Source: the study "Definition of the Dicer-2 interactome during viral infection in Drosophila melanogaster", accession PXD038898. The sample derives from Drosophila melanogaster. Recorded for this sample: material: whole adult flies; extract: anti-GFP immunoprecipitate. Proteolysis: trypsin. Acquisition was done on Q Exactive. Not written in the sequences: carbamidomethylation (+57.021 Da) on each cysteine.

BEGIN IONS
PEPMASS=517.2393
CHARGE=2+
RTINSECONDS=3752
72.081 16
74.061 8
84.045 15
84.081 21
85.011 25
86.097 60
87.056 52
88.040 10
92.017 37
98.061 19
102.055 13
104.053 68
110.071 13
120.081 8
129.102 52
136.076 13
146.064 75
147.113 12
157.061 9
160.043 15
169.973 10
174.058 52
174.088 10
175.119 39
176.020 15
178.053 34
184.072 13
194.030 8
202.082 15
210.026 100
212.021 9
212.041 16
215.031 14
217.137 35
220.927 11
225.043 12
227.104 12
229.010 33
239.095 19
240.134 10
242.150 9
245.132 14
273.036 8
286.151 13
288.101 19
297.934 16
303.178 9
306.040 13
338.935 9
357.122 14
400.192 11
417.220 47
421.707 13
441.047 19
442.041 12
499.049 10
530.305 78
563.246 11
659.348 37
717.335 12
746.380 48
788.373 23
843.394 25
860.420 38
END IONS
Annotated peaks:
Imm-E-H2O: 84.045
Imm-L/I: 86.097
Imm-N: 87.056
Imm-E: 102.055
Imm-M: 104.053
a1: 146.064
b1: 174.058
int. NS-CO: 174.088
y1: 175.119
int. NS-H2O: 184.072
int. NS: 202.082
y2-NH3: 286.151
b2: 288.101
y2: 303.178
b3-H2O: 357.122
y3-NH3: 400.192
y3: 417.220
y7-H2O^2+: 421.707
y4: 530.305
y5: 659.348
y6: 746.380
y7-NH3: 843.394
y7: 860.420
Sequence: (ac)-MNSEINQR - 99%
Mods: acetylation on the N-terminus
Monoisotopic mass: 1032.4658 Da
Mass error: -1.7 ppm
Neutral mass: 1032.464 Da
Order not fixed by the main ion series: none